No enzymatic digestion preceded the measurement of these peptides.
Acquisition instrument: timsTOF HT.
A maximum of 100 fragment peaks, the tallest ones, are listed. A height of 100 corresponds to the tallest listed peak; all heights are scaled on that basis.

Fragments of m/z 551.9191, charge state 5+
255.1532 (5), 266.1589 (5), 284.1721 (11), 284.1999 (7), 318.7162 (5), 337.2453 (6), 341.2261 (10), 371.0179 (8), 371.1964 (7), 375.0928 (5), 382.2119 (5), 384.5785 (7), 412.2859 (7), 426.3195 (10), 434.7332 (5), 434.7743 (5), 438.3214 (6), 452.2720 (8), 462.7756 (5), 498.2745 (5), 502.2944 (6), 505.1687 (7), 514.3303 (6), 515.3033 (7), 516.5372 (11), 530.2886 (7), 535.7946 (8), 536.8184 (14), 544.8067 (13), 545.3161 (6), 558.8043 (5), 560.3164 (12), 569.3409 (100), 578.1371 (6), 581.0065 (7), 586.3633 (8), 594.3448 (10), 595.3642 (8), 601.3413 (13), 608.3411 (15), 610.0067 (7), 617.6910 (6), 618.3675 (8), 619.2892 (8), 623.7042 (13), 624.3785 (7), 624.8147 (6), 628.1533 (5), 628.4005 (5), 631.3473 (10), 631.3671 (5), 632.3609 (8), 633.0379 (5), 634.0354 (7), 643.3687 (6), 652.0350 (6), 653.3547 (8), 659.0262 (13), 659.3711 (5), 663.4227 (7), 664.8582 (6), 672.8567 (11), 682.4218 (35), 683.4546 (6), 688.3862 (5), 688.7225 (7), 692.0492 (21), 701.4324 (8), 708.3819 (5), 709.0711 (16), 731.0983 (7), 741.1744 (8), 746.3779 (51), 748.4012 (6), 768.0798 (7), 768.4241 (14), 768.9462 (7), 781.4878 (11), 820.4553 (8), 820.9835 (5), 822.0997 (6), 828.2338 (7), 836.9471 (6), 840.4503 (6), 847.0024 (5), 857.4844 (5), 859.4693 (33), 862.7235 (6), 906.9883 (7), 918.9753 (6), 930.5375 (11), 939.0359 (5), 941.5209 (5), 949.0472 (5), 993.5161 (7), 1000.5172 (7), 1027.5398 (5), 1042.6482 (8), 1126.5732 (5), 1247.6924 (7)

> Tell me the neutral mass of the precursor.
2754.559 Da, the result of (m/z minus 1.00728) times 5.

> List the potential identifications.
RALIDIVSSLKKSGELWLDAYLHK - confident

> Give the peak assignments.
569.3409 b5; 746.3779 y6; 682.4218 b6; 859.4693 y7; 692.0492 y18^3+; 709.0711 b19^3+; 659.0262 y17^3+; 560.3164 y4; 284.1721 y2; 672.8567 y11^2+; 781.4878 b7; 631.3473 y5; 341.2261 b3; 768.0798 y20^3+; 266.1589 y2-H2O; 633.0379 b17^3+; 949.0472 b17^2+; 1027.5398 y8-H2O; 434.7743 b8^2+; 847.0024 b16-H2O^2+

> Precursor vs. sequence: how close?
Error in ppm: +5.8 (calculated m/z 551.9159).